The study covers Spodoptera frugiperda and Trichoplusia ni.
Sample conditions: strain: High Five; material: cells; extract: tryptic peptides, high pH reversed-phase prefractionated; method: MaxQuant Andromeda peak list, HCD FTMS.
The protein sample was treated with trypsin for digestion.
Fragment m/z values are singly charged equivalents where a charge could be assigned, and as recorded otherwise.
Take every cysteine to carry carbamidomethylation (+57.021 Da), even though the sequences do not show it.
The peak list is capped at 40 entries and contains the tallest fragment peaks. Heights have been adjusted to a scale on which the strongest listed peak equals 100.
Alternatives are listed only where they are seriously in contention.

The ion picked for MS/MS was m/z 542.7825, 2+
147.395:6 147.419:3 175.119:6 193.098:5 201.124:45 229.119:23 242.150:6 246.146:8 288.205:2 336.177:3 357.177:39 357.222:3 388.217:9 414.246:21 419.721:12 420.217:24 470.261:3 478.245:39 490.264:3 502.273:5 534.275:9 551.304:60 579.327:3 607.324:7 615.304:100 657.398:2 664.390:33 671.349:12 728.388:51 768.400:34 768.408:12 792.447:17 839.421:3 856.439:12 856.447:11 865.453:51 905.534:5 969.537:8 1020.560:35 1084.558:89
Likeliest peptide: DLQIHGM[+15.9949]VR (99%)
Chemical formula: C45H77N15O14S
Calculated mass: 1083.5495 Da
Precursor error: +0.9 ppm
Bond coverage: 6 of 8
Residues the ladder does not order: G6-V8
Fragment matches: 615.304: y5 | 1084.558: parent | 551.304: y5-64 | 728.388: y6 | 201.124: a2 | 478.245: y4 | 357.177: b3 | 664.390: y6-64 | 420.217: y7-17(2+) | 229.119: b2 | 414.246: y4-64 | 792.447: y7-64 | 856.447: y7 | 534.275: parent-17(2+) | 969.537: y8 | 607.324: b5 | 242.150: internal-LQ | 175.119: y1 | 905.534: y8-64 | 470.261: b4 | 579.327: a5 | 357.222: y3-64 | 839.421: y7-17